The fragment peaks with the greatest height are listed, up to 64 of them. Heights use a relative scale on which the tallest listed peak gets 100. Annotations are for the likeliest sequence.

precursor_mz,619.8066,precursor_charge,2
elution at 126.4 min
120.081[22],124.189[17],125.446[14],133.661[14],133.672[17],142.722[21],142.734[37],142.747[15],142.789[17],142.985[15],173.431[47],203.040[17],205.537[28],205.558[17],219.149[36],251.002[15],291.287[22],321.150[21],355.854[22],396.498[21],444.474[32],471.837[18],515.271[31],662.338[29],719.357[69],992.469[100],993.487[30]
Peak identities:
  515.271 y5
  662.338 y6
  719.357 y7
  992.469 y9
  219.149 a2
  120.081 immonium F
Candidate: VFSWGFGGYGR[Label:13C(6)] - fairly high
Mods: a heavy SILAC label on R11; Chemical formula: C54[13C]6H77N15O14; Monoisotopic mass: 1237.5976 Da; Bonds covered: 4 of 10; Neutral mass: 1237.599 Da; Stretches of unproven order: V1-F2, S3-W4, G7-R11

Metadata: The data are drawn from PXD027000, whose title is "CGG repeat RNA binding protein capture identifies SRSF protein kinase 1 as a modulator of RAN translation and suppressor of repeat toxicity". Sampled organism(s): Homo sapiens. Sample conditions: strain: HEK293T; material: cells; extract: FLAG pull-down of PP7-tagged RNA. Protease used: trypsin. Fragmentation was carried out by HCD, with Orbitrap Fusion as the instrument.